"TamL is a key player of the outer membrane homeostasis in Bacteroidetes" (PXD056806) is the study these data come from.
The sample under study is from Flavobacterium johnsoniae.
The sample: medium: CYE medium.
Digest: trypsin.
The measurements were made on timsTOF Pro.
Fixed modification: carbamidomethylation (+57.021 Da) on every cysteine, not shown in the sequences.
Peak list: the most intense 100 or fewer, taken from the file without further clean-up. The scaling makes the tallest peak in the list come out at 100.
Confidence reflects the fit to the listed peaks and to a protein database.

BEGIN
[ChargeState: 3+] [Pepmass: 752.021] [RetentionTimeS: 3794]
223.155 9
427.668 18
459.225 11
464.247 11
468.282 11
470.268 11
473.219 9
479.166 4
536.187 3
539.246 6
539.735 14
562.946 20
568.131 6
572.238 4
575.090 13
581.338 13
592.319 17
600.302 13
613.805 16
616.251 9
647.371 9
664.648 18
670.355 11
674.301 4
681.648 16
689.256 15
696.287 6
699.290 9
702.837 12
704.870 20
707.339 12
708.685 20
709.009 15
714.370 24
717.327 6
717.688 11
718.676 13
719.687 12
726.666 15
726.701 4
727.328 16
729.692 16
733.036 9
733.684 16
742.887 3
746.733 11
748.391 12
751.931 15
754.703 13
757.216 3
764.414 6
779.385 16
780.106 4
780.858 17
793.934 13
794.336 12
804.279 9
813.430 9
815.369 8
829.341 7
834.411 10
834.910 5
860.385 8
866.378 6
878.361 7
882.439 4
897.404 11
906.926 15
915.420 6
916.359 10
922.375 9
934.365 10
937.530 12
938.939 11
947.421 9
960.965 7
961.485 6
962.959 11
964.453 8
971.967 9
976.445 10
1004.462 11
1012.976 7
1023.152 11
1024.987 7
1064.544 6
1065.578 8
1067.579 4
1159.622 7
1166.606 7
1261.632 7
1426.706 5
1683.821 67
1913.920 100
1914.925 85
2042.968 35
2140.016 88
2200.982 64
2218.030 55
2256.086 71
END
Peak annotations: 464.247 [y4+], 592.319 [y5+], 707.339 [y6+], 613.805 [y10++], 670.355 [y11++], 1426.706 [y12+], 1683.821 [y14+], 906.926 [y15++], 1913.920 [y16+], 2042.968 [y17+], 2140.016 [y18+], 699.290 [b6+], 459.225 [y8-H2O++], 704.870 [y12-H2O++], 1012.976 [y17-H2O++], 1914.925 [y16+ isotope]
Possible identities:
* NPETEQESLYKDLDQMSVK	high
Modifications: none
Calculated monoisotopic mass: 2253.0471 Da
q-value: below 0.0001
Protein's organism: Flavobacterium johnsoniae
Measured neutral mass: 2253.041 Da